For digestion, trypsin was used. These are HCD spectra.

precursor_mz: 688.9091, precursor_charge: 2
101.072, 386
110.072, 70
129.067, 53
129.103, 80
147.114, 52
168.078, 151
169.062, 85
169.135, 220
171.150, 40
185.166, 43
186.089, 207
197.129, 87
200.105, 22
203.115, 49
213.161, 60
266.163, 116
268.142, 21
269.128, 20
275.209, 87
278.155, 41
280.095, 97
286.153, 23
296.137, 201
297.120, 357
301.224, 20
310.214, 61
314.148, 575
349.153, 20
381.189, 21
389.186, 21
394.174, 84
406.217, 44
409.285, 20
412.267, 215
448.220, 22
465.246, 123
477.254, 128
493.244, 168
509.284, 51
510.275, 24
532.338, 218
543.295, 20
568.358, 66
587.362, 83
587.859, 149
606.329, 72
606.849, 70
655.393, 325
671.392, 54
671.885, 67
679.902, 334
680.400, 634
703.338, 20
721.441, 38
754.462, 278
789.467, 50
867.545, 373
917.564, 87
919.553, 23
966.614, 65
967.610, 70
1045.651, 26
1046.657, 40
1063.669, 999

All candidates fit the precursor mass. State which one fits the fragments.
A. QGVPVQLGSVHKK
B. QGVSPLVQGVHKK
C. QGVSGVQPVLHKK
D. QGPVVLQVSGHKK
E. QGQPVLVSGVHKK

E, namely QGQPVLVSGVHKK. Looking at matched b and y ions, we get 5 for A, 5 for B, 4 for C, 5 for D and 13 for E.

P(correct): 99%
Peak labels: 1063.669 y10, 680.400 parent-NH3 2+, 314.148 b3, 101.072 a1, 867.545 y8, 297.120 b3-NH3, 679.902 parent-H2O 2+, 655.393 y6, 754.462 y7, 169.135 internal PV-CO, 532.338 y10 2+, 412.267 y3, 186.089 b2, 296.137 b3-H2O, 493.244 b5-NH3, 168.078 b2-H2O, 587.859 y11-NH3 2+, 266.163 internal HK, 275.209 y2, 197.129 internal PV, 169.062 b2-NH3, 394.174 b4-NH3, 587.362 y11-H2O 2+, 129.103 y1-H2O, 606.329 b6-NH3, 606.849 b12-H2O 2+, 967.610 y9 M+1, 110.072 immonium H, 568.358 y5, 966.614 y9, 310.214 internal PVL, 213.161 internal VL, 147.114 y1, 185.166 internal VL-CO, 1045.651 y10-H2O, 510.275 b5, 286.153 a3, 381.189 internal SGVH, 543.295 b11-NH3 2+, 409.285 internal PVLV